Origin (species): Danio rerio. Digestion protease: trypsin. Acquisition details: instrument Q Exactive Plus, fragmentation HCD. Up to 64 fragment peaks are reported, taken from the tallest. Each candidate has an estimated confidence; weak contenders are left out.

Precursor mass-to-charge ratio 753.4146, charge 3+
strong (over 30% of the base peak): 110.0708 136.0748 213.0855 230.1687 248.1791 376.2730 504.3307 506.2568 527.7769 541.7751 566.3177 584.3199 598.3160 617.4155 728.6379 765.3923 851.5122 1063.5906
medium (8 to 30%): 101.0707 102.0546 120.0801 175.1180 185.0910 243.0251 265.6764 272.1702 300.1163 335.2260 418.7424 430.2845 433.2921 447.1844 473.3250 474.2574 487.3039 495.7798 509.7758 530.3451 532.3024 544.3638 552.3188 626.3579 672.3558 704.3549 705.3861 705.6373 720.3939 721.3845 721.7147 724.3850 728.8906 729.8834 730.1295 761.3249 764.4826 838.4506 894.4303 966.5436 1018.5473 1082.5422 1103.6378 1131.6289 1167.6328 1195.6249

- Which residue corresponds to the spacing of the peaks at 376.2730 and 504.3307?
  With a residue mass of 128.0586, glutamine (Q) matches the gap of 128.0577.

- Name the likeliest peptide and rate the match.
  {"(+229.16)-RYSEVM(+15.99)ALPDSFIQK(+229.16)": "almost certain, 99%"}

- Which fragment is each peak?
  1063.5906 [y7], 376.2730 [y1], 504.3307 [y2], 230.1687 [intact tag], 541.7751 [b7^2+], 506.2568 [b6^2+], 136.0748 [immonium Y], 598.3160 [b8^2+], 213.0855 [internal-PD], 617.4155 [y3], 851.5122 [y5], 120.0801 [immonium F], 487.3039 [y2-NH3], 704.3549 [b10^2+], 102.0546 [immonium E], 532.3024 [y7^2+], 1018.5473 [b7-CH4SO], 1195.6249 [b8], 764.4826 [y4], 1082.5422 [b7], 966.5436 [y6], 185.0910 [internal-PD-CO], 300.1163 [internal-PDS], 1131.6289 [b8-CH4SO], 447.1844 [internal-EVM(+15.99)A], 101.0707 [immonium Q], 1167.6328 [a8]

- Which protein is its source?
  Pyruvate kinase (pklr, Q7SXK3), residues 7 to 21.